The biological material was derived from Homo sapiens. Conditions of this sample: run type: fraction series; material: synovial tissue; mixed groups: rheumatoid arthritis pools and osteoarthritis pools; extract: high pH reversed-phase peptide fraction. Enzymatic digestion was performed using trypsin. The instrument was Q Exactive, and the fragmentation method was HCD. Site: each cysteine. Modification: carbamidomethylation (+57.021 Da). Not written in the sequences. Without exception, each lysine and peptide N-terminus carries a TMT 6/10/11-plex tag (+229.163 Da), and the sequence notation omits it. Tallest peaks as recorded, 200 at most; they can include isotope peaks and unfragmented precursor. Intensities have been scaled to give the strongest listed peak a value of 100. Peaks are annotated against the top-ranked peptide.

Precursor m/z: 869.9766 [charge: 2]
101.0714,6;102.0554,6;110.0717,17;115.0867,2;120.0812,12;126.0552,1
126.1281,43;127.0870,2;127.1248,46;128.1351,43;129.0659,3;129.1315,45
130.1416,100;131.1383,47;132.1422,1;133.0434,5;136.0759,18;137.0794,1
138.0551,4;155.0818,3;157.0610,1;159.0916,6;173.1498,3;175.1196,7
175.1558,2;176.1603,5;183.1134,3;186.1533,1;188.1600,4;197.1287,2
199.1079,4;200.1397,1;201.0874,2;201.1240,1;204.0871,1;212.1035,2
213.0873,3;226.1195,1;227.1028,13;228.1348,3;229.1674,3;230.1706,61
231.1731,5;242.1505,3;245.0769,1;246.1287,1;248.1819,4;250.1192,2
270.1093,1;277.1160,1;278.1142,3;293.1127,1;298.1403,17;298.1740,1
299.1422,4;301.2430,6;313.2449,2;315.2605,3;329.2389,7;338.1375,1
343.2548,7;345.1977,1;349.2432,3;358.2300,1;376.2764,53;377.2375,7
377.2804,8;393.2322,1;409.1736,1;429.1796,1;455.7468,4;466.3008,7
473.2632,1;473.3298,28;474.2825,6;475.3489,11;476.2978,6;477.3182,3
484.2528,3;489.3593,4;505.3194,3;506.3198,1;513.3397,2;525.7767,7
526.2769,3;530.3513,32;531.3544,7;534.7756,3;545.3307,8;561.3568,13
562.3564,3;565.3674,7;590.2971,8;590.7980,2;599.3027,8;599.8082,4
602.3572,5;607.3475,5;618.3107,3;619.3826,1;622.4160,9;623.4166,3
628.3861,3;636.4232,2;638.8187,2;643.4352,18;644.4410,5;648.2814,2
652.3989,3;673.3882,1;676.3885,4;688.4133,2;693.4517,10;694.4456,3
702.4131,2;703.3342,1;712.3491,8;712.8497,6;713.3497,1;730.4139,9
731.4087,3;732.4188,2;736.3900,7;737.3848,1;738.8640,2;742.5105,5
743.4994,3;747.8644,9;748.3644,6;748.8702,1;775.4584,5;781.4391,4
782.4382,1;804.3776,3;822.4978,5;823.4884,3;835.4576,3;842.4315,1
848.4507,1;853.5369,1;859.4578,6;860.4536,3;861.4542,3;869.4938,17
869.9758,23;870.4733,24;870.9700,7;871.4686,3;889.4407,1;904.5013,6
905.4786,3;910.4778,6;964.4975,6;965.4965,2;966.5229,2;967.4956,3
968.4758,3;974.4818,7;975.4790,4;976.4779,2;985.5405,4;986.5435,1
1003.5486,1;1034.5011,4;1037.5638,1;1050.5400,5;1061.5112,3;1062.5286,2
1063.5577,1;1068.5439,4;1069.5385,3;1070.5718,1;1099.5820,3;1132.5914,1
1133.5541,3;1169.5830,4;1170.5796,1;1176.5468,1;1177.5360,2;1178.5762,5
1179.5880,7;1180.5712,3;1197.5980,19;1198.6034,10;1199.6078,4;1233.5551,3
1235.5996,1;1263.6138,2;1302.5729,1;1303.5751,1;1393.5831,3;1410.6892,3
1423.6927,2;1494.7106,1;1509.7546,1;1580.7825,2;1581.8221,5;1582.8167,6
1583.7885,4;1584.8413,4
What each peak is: 376.2764 is y_1; 561.3568 is y_3; 676.3885 is y_4; 775.4584 is y_5; 904.5013 is y_6; 1003.5486 is y_7; 1132.5914 is y_8; 377.2375 is b_1; 476.2978 is b_2; 607.3475 is b_3; 736.3900 is b_4; 835.4576 is b_5; 964.4975 is b_6; 1063.5577 is b_7; 1178.5762 is b_8; 1235.5996 is b_9; 985.5405 is y_7-H2O; 349.2432 is a_1; 861.4542 is p-NH3 2+; 869.9758 is p 2+; 101.0714 is Q immonium; 102.0554 is E immonium; 120.0812 is F immonium; 230.1706 is cleaved tag; 126.1281 is reporter; 127.1248 is reporter; 128.1351 is reporter; 129.1315 is reporter; 130.1416 is reporter; 131.1383 is reporter; 132.1422 is reporter iso1; 231.1731 is cleaved tag iso1; 377.2804 is y_1 iso1; 562.3564 is y_3 iso1; 870.4733 is p 2+ iso1; 870.9700 is p 2+ iso2; 871.4686 is p 2+ iso3; 965.4965 is b_6 iso1; 986.5435 is y_7-H2O iso1; 1179.5880 is b_8 iso1
Peptide: FVMEVEVDGQK
Match probability: 99%
Other possibilities: none in contention
Modified residues: only the fixed ones
Elemental formula: C72[13C]8H129N15[15N]2O23S
Calculated mass: 1737.9377 Da
Precursor mass error: +0.5 ppm
Bonds covered: 10 of 10
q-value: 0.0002
Neutral mass: 1737.939 Da